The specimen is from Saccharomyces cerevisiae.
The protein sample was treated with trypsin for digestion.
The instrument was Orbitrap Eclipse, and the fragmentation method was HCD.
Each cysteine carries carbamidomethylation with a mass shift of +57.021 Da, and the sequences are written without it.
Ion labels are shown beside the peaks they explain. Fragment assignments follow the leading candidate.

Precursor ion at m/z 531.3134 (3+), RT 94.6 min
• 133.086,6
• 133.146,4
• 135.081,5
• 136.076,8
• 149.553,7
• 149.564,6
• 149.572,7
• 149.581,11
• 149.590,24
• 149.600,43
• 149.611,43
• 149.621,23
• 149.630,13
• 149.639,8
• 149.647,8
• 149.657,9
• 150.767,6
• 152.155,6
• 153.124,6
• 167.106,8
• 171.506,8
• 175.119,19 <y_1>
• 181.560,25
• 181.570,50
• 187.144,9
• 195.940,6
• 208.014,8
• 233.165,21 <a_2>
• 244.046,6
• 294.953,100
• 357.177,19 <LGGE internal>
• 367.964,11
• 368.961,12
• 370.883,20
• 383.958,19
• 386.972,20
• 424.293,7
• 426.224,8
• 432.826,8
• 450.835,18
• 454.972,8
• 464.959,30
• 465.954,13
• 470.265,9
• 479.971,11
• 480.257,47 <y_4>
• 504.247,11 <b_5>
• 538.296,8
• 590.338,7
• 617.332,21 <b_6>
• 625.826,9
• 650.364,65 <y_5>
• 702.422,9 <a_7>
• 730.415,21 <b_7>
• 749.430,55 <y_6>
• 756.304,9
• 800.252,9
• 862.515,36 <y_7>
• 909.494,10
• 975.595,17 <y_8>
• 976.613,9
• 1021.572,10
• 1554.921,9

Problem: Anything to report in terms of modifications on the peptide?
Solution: Yes. Reportable: acetylation on K10.

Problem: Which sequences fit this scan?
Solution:
1. FLGGEILLVK[Acetyl]SFAR - confident

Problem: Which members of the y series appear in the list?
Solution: y1, y4, y5, y6, y7 and y8.